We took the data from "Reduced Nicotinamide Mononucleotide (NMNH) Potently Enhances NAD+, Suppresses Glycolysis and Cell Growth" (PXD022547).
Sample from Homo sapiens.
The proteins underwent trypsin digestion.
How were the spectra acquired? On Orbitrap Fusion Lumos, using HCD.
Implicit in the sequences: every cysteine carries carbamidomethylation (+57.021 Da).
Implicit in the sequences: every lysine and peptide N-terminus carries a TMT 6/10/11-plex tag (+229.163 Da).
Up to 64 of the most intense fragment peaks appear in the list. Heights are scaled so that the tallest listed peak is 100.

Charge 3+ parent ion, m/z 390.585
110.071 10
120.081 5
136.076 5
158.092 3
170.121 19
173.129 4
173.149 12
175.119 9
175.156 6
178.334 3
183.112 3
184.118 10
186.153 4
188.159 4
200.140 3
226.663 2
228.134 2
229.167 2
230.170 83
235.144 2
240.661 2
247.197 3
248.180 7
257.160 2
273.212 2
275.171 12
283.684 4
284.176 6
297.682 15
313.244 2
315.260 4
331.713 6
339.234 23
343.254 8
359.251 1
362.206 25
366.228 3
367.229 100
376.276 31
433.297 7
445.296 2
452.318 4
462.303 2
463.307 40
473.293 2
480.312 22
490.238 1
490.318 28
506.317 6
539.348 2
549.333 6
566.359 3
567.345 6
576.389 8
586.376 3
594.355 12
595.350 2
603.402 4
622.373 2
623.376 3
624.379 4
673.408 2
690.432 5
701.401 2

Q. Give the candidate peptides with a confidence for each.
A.
* HISIGGK, almost certain

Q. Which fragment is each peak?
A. 376.276 [y_1]; 433.297 [y_2]; 490.318 [y_3]; 603.402 [y_4]; 690.432 [y_5]; 367.229 [b_1]; 184.118 [b_1^2+]; 480.312 [b_2]; 240.661 [b_2^2+]; 567.345 [b_3]; 284.176 [b_3^2+]; 359.251 [y_1-NH3]; 473.293 [y_3-NH3]; 586.376 [y_4-NH3]; 673.408 [y_5-NH3]; 462.303 [b_2-H2O]; 549.333 [b_3-H2O]; 275.171 [b_3-H2O^2+]; 331.713 [b_4-H2O^2+]; 339.234 [a_1]; 452.318 [a_2]; 539.348 [a_3]; 228.134 [int(IGG)]; 110.071 [Imm-H]; 230.170 [whole tag]

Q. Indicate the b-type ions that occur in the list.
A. b1, b2 and b3.

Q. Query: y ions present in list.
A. y1, y2, y3, y4 and y5.